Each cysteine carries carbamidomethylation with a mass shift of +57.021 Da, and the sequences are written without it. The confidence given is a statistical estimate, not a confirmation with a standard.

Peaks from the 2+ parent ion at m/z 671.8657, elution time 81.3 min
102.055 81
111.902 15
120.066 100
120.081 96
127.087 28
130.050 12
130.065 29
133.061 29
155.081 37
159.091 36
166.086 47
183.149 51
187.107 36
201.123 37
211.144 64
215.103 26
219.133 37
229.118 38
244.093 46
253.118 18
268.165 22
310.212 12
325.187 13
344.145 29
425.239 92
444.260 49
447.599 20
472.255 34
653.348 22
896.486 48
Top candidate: GPLGFPLVDVEVT (very strong)
Chemical formula: C63H99N13O19; Precursor mass error: -0.9 ppm; Explained intensity: 79%; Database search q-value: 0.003; Protein's organism: Synechococcus elongatus; Cleavage: one end was not made by the enzyme
Annotation:
102.055 81 y1-H2O
111.902 15 none
120.066 100 y1
120.081 96 Imm-F
127.087 28 a2
130.050 12 none
130.065 29 none
133.061 29 none
155.081 37 b2
159.091 36 none
166.086 47 none
183.149 51 int(PL-CO)
187.107 36 int(VD-CO)
201.123 37 y2-H2O
211.144 64 int(PL)
215.103 26 int(VD)
219.133 37 y2
229.118 38 int(VE)
244.093 46 none
253.118 18 none
268.165 22 b3
310.212 12 int(PLV)
325.187 13 b4
344.145 29 int(DVE)
425.239 92 int(PLVD)
444.260 49 a5
447.599 20 none
472.255 34 b5
653.348 22 int(PLVDVE)
896.486 48 b9

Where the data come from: Species: Synechococcus elongatus PCC 7942 = FACHB-805. Sample details: strain: PCC 7942; material: isolated thylakoid membranes; genotype: wild type; medium: BG11; treatment: growth light (40 µmol photons m-2 s-1); time: 14 days. The proteins underwent trypsin digestion. Instrument = Q Exactive.